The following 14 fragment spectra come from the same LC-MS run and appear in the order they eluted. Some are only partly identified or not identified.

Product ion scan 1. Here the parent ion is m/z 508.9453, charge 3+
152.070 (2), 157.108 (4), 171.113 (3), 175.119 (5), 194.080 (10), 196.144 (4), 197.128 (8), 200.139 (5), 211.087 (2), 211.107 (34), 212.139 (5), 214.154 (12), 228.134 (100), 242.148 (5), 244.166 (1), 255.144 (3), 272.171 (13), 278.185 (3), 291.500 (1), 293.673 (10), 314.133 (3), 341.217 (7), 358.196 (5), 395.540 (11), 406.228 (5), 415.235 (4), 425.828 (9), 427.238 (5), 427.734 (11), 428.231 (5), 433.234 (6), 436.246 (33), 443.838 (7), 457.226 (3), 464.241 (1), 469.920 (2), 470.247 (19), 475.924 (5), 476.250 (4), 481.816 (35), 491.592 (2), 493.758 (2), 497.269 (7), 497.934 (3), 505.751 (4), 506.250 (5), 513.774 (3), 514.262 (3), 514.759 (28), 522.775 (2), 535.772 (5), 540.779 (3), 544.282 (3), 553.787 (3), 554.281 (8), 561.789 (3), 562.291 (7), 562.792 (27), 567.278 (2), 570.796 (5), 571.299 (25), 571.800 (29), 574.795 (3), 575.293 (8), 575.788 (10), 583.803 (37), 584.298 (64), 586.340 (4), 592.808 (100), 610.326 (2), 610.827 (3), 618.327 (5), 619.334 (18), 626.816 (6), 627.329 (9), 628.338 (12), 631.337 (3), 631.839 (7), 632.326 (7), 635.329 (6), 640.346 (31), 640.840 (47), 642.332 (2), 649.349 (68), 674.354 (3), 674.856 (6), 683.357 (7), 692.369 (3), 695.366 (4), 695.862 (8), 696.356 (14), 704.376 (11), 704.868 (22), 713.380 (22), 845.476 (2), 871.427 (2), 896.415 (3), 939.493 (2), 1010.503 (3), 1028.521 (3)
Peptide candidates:
  VQLPTDRETGRPR 0.99
PTMs: none
Chemical formula: C63H109N23O21
Annotation:
- 157.108: y1-H2O
- 175.119: y1
- 200.139: a2
- 211.107: b2-NH3
- 214.154: internal-QL-CO
- 228.134: b2
- 242.148: internal-QL
- 255.144: y2-NH3
- 272.171: y2
- 293.673: y5++
- 314.133: internal-PTD
- 341.217: b3
- 358.196: y6++
- 395.540: y10+++
- 427.238: y7-H2O++
- 427.734: y7-NH3++
- 433.234: y11+++
- 436.246: y7++
- 470.247: b8++
- 475.924: y12+++
- 493.758: y8++
- 535.772: y9-NH3++
- 544.282: y9++
- 583.803: y10-H2O++
- 584.298: y10-NH3++
- 586.340: y5
- 592.808: y10++
- 618.327: b11-H2O++
- 627.329: b11++
- 640.346: y11-H2O++
- 640.840: y11-NH3++
- 649.349: y11++
- 704.376: y12-H2O++
- 704.868: y12-NH3++
- 713.380: y12++
- 939.493: b8

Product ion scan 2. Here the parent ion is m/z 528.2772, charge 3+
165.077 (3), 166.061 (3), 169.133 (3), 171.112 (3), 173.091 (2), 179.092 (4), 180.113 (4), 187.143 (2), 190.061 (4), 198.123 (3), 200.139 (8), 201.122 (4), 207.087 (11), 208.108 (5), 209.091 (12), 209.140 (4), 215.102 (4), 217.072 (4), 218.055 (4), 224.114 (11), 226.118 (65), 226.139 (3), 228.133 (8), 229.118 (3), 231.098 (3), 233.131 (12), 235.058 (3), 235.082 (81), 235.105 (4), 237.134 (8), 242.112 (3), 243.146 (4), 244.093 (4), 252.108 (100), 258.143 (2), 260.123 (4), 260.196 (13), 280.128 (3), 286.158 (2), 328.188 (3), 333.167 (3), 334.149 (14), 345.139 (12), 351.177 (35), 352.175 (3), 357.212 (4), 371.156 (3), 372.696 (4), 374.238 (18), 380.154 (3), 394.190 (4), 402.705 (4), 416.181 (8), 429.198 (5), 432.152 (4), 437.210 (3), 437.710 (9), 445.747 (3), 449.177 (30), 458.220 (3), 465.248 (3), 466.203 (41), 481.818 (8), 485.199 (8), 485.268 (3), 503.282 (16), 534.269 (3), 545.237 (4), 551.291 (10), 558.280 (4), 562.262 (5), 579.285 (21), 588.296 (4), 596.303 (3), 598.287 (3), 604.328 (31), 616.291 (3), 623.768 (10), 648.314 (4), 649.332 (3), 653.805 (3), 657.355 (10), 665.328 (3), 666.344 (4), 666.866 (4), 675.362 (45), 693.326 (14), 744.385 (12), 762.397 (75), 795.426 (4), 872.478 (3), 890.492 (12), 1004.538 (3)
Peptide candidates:
  NHVDINKSATENLK 0.99
PTMs: none
Chemical formula: C66H111N21O24
Annotation:
- 173.091: internal-AT
- 200.139: internal-IN-CO
- 201.122: internal-DI-CO
- 209.140: internal-HV-CO
- 215.102: internal-VD
- 224.114: a2
- 228.133: internal-IN
- 229.118: internal-DI
- 231.098: internal-TE
- 235.082: b2-NH3
- 237.134: internal-HV
- 242.112: internal-SAT-H2O
- 243.146: internal-NK
- 244.093: internal-EN
- 252.108: b2
- 260.123: internal-SAT
- 260.196: y2
- 328.188: internal-VDI
- 333.167: b3-H2O
- 334.149: b3-NH3
- 345.139: internal-TEN
- 351.177: b3
- 357.212: y3-NH3
- 372.696: y7-H2O++
- 374.238: y3
- 402.705: b7-NH3++
- 445.747: y8++
- 449.177: b4-NH3
- 458.220: internal-TENL
- 465.248: internal-HVDI
- 466.203: b4
- 485.268: y4-H2O
- 503.282: y4
- 551.291: a5
- 562.262: b5-NH3
- 579.285: b5
- 604.328: y5
- 653.805: b12-NH3++
- 657.355: y6-H2O
- 675.362: y6
- 693.326: b6
- 744.385: y7-H2O
- 762.397: y7
- 872.478: y8-H2O
- 890.492: y8
- 1004.538: y9

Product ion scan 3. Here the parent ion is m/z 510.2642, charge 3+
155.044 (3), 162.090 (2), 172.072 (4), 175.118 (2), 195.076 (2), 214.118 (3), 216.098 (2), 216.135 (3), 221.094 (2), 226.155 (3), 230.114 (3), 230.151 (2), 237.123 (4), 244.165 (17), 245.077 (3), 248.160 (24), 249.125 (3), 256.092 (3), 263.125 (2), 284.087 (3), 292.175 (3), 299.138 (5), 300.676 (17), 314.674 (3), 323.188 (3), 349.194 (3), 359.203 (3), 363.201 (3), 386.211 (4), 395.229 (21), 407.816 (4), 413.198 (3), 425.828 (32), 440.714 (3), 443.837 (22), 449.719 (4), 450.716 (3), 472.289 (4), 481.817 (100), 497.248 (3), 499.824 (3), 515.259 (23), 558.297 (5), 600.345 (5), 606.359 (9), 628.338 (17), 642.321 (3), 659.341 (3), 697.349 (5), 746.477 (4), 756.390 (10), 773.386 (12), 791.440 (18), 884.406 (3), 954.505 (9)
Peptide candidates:
  TQRELQNTYFTK 0.99
PTMs: none
Chemical formula: C67H105N19O22
Annotation:
- 230.114: b2
- 230.151: y2-H2O
- 248.160: y2
- 249.125: b4-H2O++
- 314.674: b5++
- 386.211: b3
- 395.229: y3
- 497.248: b4-H2O
- 515.259: b4
- 558.297: y4
- 600.345: a5
- 628.338: b5
- 642.321: y5-NH3
- 659.341: y5
- 756.390: b6
- 773.386: y6
- 884.406: y7-NH3

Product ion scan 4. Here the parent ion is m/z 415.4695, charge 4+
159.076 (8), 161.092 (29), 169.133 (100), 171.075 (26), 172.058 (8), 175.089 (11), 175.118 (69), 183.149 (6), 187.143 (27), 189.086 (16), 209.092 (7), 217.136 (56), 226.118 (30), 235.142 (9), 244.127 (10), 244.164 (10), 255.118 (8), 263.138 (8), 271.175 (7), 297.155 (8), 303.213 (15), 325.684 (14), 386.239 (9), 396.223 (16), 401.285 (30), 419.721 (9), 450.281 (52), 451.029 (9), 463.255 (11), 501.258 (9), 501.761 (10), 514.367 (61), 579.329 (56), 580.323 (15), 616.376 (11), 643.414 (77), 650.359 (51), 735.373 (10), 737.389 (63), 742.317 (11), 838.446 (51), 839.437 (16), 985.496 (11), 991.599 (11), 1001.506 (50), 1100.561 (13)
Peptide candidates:
  IMADKVYTSAEFKR 0.99
PTMs: none
Chemical formula: C74H119N19O22S
Annotation:
- 159.076: internal-SA
- 161.092: internal-TS-CO
- 171.075: internal-TS-H2O
- 175.118: y1
- 189.086: internal-TS
- 217.136: a2
- 235.142: internal-VY-CO
- 244.127: internal-DK
- 263.138: internal-VY
- 303.213: y2
- 325.684: y5++
- 419.721: y7++
- 450.281: y3
- 501.258: y8++
- 501.761: y8++ M+1
- 579.329: y4
- 650.359: y5
- 737.389: y6
- 838.446: y7
- 1001.506: y8
- 1100.561: y9

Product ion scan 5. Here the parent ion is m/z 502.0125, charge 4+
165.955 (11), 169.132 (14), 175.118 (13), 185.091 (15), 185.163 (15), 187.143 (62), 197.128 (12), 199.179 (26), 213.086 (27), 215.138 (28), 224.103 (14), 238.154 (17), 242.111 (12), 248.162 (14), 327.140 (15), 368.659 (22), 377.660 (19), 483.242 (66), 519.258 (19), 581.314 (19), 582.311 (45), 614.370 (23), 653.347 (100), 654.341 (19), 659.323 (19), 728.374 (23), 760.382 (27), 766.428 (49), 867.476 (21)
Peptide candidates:
  ASTIIPDM[+15.9949]VGHTIAVHNGR 0.85
PTMs: oxidation on M8
Chemical formula: C85H141N27O27S
Annotation:
- 175.118: y1
- 185.091: internal-PD-CO
- 187.143: internal-TI-CO
- 197.128: internal-TI-H2O
- 213.086: internal-PD
- 215.138: internal-TI
- 242.111: b3-H2O
- 483.242: y4
- 582.311: y5
- 653.347: y6
- 654.341: y12++
- 728.374: y14-CH4SO++
- 760.382: y14++
- 766.428: y7
- 867.476: y8

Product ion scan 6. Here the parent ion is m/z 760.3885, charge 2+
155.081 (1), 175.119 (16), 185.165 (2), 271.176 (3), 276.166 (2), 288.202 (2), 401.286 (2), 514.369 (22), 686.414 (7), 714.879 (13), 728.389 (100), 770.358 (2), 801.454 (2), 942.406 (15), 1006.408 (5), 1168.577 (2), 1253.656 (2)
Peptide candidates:
  M[+15.9949]AAC[+57.0215]LRDGDIILR 0.99
PTMs: oxidation on M1 and carbamidomethylation on C4
Chemical formula: C62H110N20O20S2
Annotation:
- 155.081: b2-CH4SO
- 175.119: y1
- 271.176: y2-NH3
- 288.202: y2
- 401.286: y3
- 514.369: y4
- 686.414: y6
- 728.389: prec-CH4SO++
- 770.358: b7-CH4SO
- 801.454: y7
- 942.406: b9-CH4SO
- 1006.408: b9
- 1168.577: b11-CH4SO

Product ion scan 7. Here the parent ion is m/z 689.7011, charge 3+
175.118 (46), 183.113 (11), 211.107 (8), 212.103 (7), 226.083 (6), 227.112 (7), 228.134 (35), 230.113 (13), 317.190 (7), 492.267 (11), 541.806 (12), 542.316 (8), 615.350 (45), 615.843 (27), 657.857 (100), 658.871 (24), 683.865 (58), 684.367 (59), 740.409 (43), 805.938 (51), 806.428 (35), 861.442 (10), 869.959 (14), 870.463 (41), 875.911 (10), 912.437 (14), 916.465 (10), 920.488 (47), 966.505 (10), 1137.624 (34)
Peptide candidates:
  LNTQMIHFVPRDNVVQR 0.99
PTMs: none
Chemical formula: C90H147N29O25S
Annotation:
- 175.118: y1
- 211.107: b2-NH3
- 212.103: internal-TQ-H2O
- 228.134: b2
- 230.113: internal-TQ
- 492.267: y8++
- 541.806: y9++
- 615.350: y5
- 683.865: y11++
- 684.367: y11++ M+1
- 740.409: y12++
- 805.938: y13++
- 861.442: y14-NH3++
- 869.959: y14++
- 920.488: y15++
- 966.505: y8-NH3

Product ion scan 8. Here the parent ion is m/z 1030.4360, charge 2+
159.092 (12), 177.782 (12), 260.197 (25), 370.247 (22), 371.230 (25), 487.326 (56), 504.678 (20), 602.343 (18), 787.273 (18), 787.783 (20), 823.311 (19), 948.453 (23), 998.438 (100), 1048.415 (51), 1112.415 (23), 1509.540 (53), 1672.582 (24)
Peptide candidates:
  SPFC[+57.0215]RM[+15.9949]DSDC[+57.0215]WDVQLK 0.90
PTMs: carbamidomethylation on C4, oxidation on M6 and carbamidomethylation on C10
Chemical formula: C86H130N24O29S3
Annotation:
- 159.092: W immonium
- 260.197: y2
- 370.247: y3-H2O
- 371.230: y3-NH3
- 487.326: y4
- 602.343: y5
- 787.273: b12++
- 948.453: y7
- 998.438: prec-CH4SO++
- 1048.415: b9-CH4SO
- 1112.415: b9
- 1509.540: b12-CH4SO

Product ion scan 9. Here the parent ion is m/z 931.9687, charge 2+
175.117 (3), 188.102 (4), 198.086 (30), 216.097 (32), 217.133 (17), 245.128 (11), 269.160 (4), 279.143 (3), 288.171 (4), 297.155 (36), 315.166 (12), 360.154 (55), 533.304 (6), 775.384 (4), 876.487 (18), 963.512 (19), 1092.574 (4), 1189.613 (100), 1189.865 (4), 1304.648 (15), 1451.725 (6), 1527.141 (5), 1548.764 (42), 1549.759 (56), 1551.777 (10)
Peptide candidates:
  NTVPFDPESPFVTSGLR 0.99
PTMs: none
Chemical formula: C84H127N21O27
Annotation:
- 175.117: y1
- 188.102: a2
- 198.086: b2-H2O
- 216.097: b2
- 217.133: internal-PF-CO
- 245.128: internal-PF
- 297.155: b3-H2O
- 315.166: b3
- 360.154: internal-PFD
- 533.304: y5
- 876.487: y8
- 963.512: y9
- 1092.574: y10
- 1189.613: y11
- 1304.648: y12
- 1451.725: y13
- 1548.764: y14
- 1549.759: y14 M+1

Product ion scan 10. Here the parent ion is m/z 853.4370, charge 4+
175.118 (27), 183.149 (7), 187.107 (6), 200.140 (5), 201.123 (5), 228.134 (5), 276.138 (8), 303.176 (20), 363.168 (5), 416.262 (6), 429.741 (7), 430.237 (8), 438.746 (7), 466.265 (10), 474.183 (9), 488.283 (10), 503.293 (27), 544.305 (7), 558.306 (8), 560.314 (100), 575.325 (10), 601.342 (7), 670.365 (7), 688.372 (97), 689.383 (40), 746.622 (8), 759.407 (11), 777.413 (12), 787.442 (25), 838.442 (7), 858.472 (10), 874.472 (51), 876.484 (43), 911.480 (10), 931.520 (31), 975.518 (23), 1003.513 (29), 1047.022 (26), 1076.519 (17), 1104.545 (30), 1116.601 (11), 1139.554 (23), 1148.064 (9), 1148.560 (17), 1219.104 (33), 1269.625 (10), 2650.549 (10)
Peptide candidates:
  M[+15.9949]KSVLSTTVASADLAGRFPSGSDLESVQGSLQR 0.90
PTMs: oxidation on M1
Chemical formula: C143H240N42O52S
Annotation:
- 175.118: y1
- 187.107: internal-SV
- 200.140: internal-VQ-CO
- 201.123: internal-LS
- 228.134: internal-VQ
- 276.138: b2
- 303.176: y2
- 363.168: b3
- 416.262: y3
- 503.293: y4
- 560.314: y5
- 575.325: b5
- 670.365: y6-H2O
- 688.372: y6
- 787.442: y7
- 874.472: y8
- 1003.513: y9
- 1116.601: y10
- 1139.554: b23-NH3++
- 1148.064: b23++
- 1148.560: b23++ M+1

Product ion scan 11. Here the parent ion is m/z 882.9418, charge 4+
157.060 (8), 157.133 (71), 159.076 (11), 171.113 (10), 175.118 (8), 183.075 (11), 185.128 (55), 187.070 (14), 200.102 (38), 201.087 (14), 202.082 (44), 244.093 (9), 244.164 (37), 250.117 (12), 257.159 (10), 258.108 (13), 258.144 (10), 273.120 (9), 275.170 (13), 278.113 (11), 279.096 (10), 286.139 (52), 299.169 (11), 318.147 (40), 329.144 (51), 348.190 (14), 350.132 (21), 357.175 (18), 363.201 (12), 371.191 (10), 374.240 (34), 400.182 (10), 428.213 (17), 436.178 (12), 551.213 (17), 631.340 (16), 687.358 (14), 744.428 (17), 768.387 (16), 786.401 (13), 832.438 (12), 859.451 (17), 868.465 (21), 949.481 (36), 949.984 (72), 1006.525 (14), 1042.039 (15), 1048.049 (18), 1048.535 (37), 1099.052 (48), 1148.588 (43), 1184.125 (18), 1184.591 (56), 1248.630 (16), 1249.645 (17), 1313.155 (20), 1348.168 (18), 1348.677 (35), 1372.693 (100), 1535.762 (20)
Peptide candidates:
  LASNYDAVAQEAVDAIYAKYPSGSGKDIGAEVQK 0.90
PTMs: none
Chemical formula: C155H242N40O54
Annotation:
- 157.133: a2
- 159.076: internal-AS
- 171.113: internal-AV
- 183.075: internal-EA-H2O
- 185.128: b2
- 187.070: internal-DA
- 200.102: internal-AQ
- 201.087: internal-EA
- 202.082: internal-SN
- 244.164: a3
- 250.117: internal-NY-CO
- 257.159: y2-H2O
- 258.108: internal-QE
- 258.144: y2-NH3
- 273.120: internal-ASN
- 275.170: y2
- 278.113: internal-NY
- 279.096: internal-YD
- 286.139: internal-DAV
- 299.169: internal-VAQ
- 329.144: internal-AQE
- 348.190: internal-AIY
- 350.132: internal-YDA
- 357.175: internal-EVQ
- 363.201: internal-YAK
- 371.191: internal-IGAE
- 374.240: y3
- 400.182: internal-AQEA
- 428.213: internal-VAQE
- 436.178: internal-ASNY
- 631.340: y6
- 744.428: y7
- 768.387: y15++
- 832.438: y16++
- 859.451: y8
- 949.481: y18++
- 949.984: y18++ M+1
- 1048.535: y30+++
- 1099.052: y21++
- 1148.588: y22++
- 1184.125: y23++
- 1248.630: y24++
- 1348.168: y26++
- 1348.677: y26++ M+1
- 1372.693: y14
- 1535.762: y15

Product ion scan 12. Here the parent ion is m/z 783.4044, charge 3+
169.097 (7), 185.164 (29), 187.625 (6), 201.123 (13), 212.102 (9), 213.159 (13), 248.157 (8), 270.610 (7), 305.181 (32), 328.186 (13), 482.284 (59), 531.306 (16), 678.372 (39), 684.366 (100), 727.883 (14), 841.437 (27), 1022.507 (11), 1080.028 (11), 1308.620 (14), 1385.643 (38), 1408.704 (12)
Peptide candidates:
  RFLNFYVNSEDIRFLEGTK 0.90
PTMs: none
Chemical formula: C108H162N28O31
Annotation:
- 248.157: y2
- 305.181: y3
- 482.284: y8++
- 531.306: b4
- 678.372: b5
- 841.437: b6
- 1022.507: b16++
- 1385.643: b11
- 1408.704: y12

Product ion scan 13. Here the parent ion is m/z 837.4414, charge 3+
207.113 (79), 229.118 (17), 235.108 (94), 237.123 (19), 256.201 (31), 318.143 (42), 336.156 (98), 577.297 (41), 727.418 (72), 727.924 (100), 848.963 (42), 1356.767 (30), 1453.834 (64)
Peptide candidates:
  YATYAMLAGDPSILDERVLNGLK 0.60
Annotation:
- 207.113: a2
- 229.118: internal-LD
- 235.108: b2
- 318.143: b3-H2O
- 336.156: b3
- 727.418: y13++
- 727.924: y13++ M+1
- 848.963: y16++
- 1356.767: y12
- 1453.834: y13

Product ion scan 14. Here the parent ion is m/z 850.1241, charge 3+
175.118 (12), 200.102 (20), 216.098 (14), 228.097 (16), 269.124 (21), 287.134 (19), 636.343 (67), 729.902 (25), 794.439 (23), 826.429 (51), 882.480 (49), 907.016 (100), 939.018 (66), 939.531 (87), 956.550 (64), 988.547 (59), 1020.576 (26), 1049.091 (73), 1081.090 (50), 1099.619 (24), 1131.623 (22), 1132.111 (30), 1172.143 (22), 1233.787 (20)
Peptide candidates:
  AAGSTGQVLLQLLEM[+15.9949]RLDNTVFR 0.90
PTMs: oxidation on M15
Chemical formula: C110H186N32O35S
Annotation:
- 175.118: y1
- 200.102: b3
- 216.098: internal-NT
- 269.124: b4-H2O
- 287.134: b4
- 636.343: y5
- 882.480: y14++
- 907.016: y15-CH4SO++
- 939.018: y15++
- 956.550: y16-CH4SO++
- 988.547: y16++
- 1049.091: y18-CH4SO++
- 1081.090: y18++
- 1099.619: y19-CH4SO++
- 1131.623: y19++

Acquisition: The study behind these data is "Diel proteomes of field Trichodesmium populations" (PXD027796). Conditions of this sample: organism: Trichodesmium; material: colonies of mixed morphology; setting: open ocean surface, subtropical Atlantic; extract: SDS protein extract, tryptic digest. The proteins had been digested by trypsin. Source instrument: Q Exactive HF.